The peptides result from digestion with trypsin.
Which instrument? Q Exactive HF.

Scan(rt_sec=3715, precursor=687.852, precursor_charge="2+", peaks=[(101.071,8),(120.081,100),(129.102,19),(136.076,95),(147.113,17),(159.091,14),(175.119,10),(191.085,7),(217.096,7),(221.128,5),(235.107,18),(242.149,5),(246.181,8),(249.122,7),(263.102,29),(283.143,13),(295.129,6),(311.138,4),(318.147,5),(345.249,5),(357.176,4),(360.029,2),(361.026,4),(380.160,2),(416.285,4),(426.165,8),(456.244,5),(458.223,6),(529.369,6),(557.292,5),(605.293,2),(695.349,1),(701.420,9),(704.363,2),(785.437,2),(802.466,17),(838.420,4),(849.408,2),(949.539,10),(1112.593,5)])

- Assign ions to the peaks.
  * 147.113 = y1
* 246.181 = y2
* 345.249 = y3
* 416.285 = y4
* 529.369 = y5
* 701.420 = y7
* 802.466 = y8
* 949.539 = y9
* 1112.593 = y10
* 263.102 = b2
* 426.165 = b3
* 129.102 = y1-H2O
* 785.437 = y8-NH3
* 235.107 = a2
* 221.128 = int. FT-CO
* 249.122 = int. FT
* 283.143 = int. YF-CO
* 311.138 = int. YF
* 357.176 = int. GDLA
* 120.081 = Imm-F
* 136.076 = Imm-Y

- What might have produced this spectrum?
  FDYFTGDLAVVK (99%)

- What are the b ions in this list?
  b2 and b3.

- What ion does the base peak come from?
  At m/z 120.081 the ion is Imm-F, which denotes the immonium ion of phenylalanine.

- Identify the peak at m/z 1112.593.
  m/z 1112.593 is y10: the last 10 residues (YFTGDLAVVK), charge 1+.